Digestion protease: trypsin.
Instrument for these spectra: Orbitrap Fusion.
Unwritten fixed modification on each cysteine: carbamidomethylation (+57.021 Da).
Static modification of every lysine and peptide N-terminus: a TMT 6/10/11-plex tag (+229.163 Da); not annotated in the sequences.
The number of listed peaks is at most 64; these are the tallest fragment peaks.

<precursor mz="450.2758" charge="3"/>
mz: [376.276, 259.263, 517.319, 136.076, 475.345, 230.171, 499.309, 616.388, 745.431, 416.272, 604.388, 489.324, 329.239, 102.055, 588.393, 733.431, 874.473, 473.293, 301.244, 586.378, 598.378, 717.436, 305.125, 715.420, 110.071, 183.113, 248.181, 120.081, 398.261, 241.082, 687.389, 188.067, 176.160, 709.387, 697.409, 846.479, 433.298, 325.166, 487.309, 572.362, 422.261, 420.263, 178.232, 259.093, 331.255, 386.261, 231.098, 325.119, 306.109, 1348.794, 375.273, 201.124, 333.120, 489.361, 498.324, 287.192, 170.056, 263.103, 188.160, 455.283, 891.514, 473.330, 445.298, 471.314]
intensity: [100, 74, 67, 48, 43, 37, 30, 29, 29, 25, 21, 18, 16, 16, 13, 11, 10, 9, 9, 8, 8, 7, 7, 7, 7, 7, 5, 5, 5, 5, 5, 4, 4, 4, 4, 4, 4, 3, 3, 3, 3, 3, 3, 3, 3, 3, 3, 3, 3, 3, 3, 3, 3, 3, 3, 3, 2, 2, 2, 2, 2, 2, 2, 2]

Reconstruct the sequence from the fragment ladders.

The precursor is at m/z 450.2758, its charge is 3+, and its neutral mass is 1347.806 Da.

The y ladder begins at 19.018 (water plus a proton) and is read from the C-terminus:
y1 376.276: +357.258 = K(+229.16)
y2 475.345: +99.069 = V
y3 604.388: +129.043 = E
y4 733.431: +129.043 = E
Step from the last y ion to MH+: 615.38 = a gap of unknown composition

b fragments, read from the N-terminus, starting with one proton (1.007):
b1 329.239: +328.232 = V with the terminal +229.16
b2 416.272: +87.033 = S
b3 517.319: +101.047 = T
b4 616.388: +99.069 = V
b5 745.431: +129.043 = E
b6 874.473: +129.042 = E
Last b ion to MH+ minus water: 456.33 = a gap that fits K(+229.16) + V (order open)

The match is the peptide VSTVEEVK. Its calculated mass is 1347.802 Da.

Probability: 0.99
Peak annotations: 102.06 is imm. E, 183.11 is int. TV-H2O, 201.12 is int. TV, 230.17 is tag ion, 231.10 is int. EE-CO, 241.08 is int. EE-H2O, 259.09 is int. EE, 301.24 is a1, 329.24 is b1, 376.28 is y1, 398.26 is b2-H2O, 416.27 is b2, 475.35 is y2, 489.32 is a3, 499.31 is b3-H2O, 517.32 is b3, 586.38 is y3-H2O, 588.39 is a4, 598.38 is b4-H2O, 604.39 is y3, 616.39 is b4, 715.42 is y4-H2O, 717.44 is a5, 733.43 is y4, 745.43 is b5, 846.48 is a6, 874.47 is b6